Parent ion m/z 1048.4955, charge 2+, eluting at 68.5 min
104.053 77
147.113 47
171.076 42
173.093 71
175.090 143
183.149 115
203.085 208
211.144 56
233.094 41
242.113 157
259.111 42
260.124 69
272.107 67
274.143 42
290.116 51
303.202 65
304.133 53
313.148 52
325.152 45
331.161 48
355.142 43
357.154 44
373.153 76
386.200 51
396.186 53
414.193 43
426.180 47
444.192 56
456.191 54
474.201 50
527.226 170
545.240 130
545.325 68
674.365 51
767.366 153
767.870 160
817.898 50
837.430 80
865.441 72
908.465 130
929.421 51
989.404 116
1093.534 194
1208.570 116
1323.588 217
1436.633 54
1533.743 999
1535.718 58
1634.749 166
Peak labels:
ion	m/z
Imm-M	104.053
y1	147.113
internal-TA	173.093
a2	175.090
internal-PI-CO	183.149
b2	203.085
internal-PI	211.144
internal-AST-H2O	242.113
internal-AST	260.124
b3-H2O	272.107
b3	290.116
y3	303.202
internal-ASTA	331.161
b4-H2O	373.153
b5-H2O	444.192
b6-H2O	545.240
y5	545.325
y6	674.365
y14++	767.366
y14++ iso1	767.870
y15++	817.898
y7	837.430
y8	908.465
y10	1093.534
y11	1208.570
y12	1323.588
y14	1533.743
y15	1634.749
Best match: MASTATPIDDGQAYELEGVK (confident, 99%)
Modifications: none
Chemical formula: C89H142N22O34S
Calculated mass: 2094.9780 Da
Error: -0.7 ppm
Matched intensity: 76%
Bond coverage: 13 of 19
Neutral mass: 2094.976 Da
Order not fixed by the main ion series: M1-A2, T4-A5, P7-I8, G11-Q12, L16-E17, G18-V19

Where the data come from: FLAG immunoprecipitation from cell lysates; reduction with TCEP, alkylation with iodoacetamide, trypsin digestion 16 h at 37 °C, C18 cleanup; LC-MS/MS on Orbitrap, Proteome Discoverer results. The sample: organism: Mycobacterium smegmatis; material: cell lysate immunoprecipitate; treatment: anti-FLAG pull-down; time: 12 h growth. Cleaved with trypsin. These are HCD spectra acquired on orbitrap.